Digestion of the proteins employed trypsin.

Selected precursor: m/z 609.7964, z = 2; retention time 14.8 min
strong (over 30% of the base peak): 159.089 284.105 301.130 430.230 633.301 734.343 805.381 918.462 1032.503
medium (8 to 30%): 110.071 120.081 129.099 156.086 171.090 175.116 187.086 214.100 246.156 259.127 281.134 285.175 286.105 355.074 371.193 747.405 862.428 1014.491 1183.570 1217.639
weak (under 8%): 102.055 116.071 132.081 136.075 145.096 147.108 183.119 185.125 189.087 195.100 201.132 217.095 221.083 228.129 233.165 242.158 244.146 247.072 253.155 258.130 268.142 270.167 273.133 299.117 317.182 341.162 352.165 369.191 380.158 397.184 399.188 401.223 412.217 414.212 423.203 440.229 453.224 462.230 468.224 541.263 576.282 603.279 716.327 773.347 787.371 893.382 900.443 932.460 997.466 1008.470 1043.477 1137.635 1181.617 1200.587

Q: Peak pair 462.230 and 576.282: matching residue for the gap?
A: The residue mass of asparagine (N) is 114.043, which matches the gap of 114.052.

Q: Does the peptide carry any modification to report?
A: No, none to report.

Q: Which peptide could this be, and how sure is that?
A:
* WNLATGNSEAR, 99%

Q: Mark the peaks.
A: Imm-E at 102.055, a_1 at 159.089, y_1 at 175.116, y_2 at 246.156, a_2 at 273.133, b_2-17 at 284.105, b_2 at 301.130, b_3-17 at 397.184, b_3 at 414.212, y_4 at 462.230, b_4-17 at 468.224, y_5 at 576.282, y_6 at 633.301, y_7-18 at 716.327, y_7 at 734.343, y_8-18 at 787.371, y_8 at 805.381, y_9-18 at 900.443, y_9 at 918.462, y_10-18 at 1014.491, y_10 at 1032.503

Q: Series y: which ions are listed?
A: y1, y2, y4, y5, y6, y7, y8, y9 and y10.

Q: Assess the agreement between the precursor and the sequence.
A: The error is -0.5 ppm relative to the theoretical m/z of 609.7967.